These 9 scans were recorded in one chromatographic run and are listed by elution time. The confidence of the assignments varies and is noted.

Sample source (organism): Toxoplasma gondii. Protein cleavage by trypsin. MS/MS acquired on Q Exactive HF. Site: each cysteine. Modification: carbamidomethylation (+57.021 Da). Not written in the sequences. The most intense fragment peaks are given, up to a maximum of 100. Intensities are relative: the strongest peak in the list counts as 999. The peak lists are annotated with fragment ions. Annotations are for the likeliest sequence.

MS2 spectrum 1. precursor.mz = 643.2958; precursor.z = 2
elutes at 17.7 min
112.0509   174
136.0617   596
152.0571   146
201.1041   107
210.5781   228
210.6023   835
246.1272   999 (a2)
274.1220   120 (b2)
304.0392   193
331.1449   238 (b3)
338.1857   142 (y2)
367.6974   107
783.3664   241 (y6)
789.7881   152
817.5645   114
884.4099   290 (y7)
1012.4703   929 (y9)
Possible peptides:
1. CIGATTTNEYR (99%)
Share of listed intensity explained: 53%; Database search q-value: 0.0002; Species: Toxoplasma gondii; Order taken from the database: C1-I2, T6-E9, Y10-R11

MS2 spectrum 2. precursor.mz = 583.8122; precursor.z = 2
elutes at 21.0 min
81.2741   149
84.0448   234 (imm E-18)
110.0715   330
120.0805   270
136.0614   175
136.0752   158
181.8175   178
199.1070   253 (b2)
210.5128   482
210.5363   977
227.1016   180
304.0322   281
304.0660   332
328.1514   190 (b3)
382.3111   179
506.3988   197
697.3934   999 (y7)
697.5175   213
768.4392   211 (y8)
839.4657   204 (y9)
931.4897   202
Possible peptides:
1. TPEAAPAPGSLR (90%)
Share of listed intensity explained: 33%; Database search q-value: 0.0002; Species: Toxoplasma gondii; Order taken from the database: T1-P2, P6-R12

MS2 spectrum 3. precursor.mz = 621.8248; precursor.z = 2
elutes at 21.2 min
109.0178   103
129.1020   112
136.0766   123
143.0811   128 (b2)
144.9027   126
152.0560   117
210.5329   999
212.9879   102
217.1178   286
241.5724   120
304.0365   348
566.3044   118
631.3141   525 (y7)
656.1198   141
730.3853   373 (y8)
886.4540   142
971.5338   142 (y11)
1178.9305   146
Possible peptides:
1. AAEGALVGSPTGGR (90%)
Share of listed intensity explained: 28%; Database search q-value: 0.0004; Species: Toxoplasma gondii; Order taken from the database: G4-L6, G8-R14

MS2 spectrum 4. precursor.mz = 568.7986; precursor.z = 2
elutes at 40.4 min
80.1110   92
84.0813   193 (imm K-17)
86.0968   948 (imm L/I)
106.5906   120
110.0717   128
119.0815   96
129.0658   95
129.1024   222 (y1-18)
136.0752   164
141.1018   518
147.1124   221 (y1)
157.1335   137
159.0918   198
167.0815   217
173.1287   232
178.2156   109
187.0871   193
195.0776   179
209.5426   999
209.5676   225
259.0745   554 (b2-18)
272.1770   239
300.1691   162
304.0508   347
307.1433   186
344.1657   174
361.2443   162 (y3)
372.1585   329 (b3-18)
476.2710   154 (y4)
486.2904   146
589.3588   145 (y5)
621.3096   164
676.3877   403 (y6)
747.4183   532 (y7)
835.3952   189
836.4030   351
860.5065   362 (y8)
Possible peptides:
1. EM(+15.99)LASIDTLK (99%)
Share of listed intensity explained: 43%; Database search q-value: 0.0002; Species: Toxoplasma gondii; Order taken from the database: E1-M2, T8-L9

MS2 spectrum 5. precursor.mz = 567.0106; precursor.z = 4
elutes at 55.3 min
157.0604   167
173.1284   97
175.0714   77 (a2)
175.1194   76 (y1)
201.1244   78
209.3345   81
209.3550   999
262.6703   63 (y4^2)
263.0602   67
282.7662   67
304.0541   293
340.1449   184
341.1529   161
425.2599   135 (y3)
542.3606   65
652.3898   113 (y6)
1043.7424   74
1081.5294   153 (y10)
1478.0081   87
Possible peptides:
1. SDEYFYEHIEANDGAVHLR (90%)
Share of listed intensity explained: 20%; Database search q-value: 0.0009; Species: Toxoplasma gondii; Order taken from the database: S1-I9, E10-D13, G14-A15, H17-L18

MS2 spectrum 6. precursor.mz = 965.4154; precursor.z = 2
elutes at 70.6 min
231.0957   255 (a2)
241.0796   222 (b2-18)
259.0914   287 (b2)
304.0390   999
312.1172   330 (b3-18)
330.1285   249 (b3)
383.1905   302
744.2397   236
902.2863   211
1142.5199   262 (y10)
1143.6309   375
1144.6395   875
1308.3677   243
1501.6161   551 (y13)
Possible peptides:
1. EEAVDDESDFSFLDSPK (90%)
Share of listed intensity explained: 40%; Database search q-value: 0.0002; Species: Toxoplasma gondii; Order taken from the database: D5-E7, S8-K17

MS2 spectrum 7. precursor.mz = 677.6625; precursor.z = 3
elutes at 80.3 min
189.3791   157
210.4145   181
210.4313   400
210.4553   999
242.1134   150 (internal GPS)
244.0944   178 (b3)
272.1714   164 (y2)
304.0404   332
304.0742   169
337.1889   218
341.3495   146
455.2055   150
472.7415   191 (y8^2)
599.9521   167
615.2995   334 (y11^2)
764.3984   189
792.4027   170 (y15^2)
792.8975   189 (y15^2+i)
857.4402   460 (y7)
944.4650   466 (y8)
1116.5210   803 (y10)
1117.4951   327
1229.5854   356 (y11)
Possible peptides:
1. GADGFGPSLLGDSPGFHFPR (90%)
Share of listed intensity explained: 50%; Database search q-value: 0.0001; Species: Toxoplasma gondii; Order taken from the database: G1-D3, G4-F5, G6-L9, G11-D12, P14-F18, P19-R20

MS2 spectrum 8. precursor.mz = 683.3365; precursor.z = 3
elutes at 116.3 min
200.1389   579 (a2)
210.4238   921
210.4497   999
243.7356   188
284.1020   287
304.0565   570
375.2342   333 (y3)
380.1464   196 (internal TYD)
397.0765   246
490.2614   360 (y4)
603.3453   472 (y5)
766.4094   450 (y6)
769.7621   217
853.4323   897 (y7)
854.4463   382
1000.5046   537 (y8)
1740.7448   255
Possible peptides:
1. NITYDVNDLFSYIDSLR (90%)
Share of listed intensity explained: 48%; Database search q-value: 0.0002; Species: Toxoplasma gondii; Order taken from the database: N1-L9, S15-R17

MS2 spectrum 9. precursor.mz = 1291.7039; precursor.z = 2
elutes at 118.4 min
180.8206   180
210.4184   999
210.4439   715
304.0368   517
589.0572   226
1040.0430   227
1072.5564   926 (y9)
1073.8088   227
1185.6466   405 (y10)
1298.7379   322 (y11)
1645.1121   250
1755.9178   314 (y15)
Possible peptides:
1. EGISVEVIDLQTILPWDVDTIVK (60%)
2. other (40%)